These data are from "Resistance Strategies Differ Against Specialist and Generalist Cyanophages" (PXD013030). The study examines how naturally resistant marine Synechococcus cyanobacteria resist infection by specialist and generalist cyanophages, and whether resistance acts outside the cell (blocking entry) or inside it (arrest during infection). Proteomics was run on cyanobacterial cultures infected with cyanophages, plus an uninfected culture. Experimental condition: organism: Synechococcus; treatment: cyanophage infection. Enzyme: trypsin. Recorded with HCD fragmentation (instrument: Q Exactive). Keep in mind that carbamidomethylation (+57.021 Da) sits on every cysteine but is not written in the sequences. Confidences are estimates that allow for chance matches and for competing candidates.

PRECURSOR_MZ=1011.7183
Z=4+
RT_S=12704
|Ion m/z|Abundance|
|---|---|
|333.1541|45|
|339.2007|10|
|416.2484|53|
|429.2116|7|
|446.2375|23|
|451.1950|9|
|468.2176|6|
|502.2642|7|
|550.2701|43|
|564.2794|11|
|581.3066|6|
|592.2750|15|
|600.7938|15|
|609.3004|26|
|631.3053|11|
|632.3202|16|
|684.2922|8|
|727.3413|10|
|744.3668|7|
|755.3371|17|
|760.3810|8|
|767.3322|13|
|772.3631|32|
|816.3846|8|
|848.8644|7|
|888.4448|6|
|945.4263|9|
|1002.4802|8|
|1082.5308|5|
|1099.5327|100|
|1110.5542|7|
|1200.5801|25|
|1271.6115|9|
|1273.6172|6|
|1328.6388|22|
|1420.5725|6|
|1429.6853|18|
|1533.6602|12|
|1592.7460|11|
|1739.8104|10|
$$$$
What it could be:
- NAFLYYPIQYEGQECSNNIFYTGATPNQQSEPATK	0.99
Modifications: only the fixed ones
Chemical formula: C180H259N45O60S
Mass error: +3.0 ppm
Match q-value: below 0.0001
Precursor neutral mass: 4042.844 Da
Order not fixed by the main ion series: N1-F3, P7-Q9, E11-I19, S30-E31, P32-K35
Peak labels:
333.1541  b3
339.2007  internal PIQ
416.2484  y4
429.2116  b4-NH3
446.2375  b4
468.2176  internal PNQQ
502.2642  internal YPIQ
550.2701  y10++
581.3066  a5
592.2750  b5-NH3
600.7938  y11++
609.3004  b5
631.3053  internal PIQYE
632.3202  y6
684.2922  internal PNQQSE
744.3668  a6
755.3371  b6-NH3
760.3810  y7
772.3631  b6
888.4448  y8
1002.4802  y9
1099.5327  y10
1110.5542  b9
1200.5801  y11
1271.6115  y12
1273.6172  b10
1328.6388  y13
1429.6853  y14
1592.7460  y15
1739.8104  y16